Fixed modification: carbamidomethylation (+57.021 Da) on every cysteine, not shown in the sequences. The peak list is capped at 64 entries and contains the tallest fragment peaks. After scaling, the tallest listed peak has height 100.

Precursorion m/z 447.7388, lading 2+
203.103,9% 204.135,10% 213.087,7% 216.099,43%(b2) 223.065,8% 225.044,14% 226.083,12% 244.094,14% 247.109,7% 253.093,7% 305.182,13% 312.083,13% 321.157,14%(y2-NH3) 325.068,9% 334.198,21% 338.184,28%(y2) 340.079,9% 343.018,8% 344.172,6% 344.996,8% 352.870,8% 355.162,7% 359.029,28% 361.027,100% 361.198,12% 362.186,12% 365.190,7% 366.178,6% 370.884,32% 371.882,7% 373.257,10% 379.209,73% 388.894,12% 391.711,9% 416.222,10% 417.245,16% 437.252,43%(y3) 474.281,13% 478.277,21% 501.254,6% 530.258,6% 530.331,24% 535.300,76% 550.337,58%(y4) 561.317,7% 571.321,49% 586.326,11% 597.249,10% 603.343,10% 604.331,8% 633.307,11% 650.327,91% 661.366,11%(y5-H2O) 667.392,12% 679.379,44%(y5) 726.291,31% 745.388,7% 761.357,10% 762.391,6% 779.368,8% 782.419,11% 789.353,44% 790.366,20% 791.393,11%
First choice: NTEIVYR
Conf.: leaning, 70%
Close rivals: something unlisted, doubtful, 30%

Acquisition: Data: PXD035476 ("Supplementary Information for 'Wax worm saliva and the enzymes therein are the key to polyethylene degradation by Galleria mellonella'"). Biological source: Galleria mellonella. Recorded for this sample: material: saliva; time: larva; medium: beeswax. Proteolysis was carried out with trypsin. Analysis was carried out on Q Exactive HF.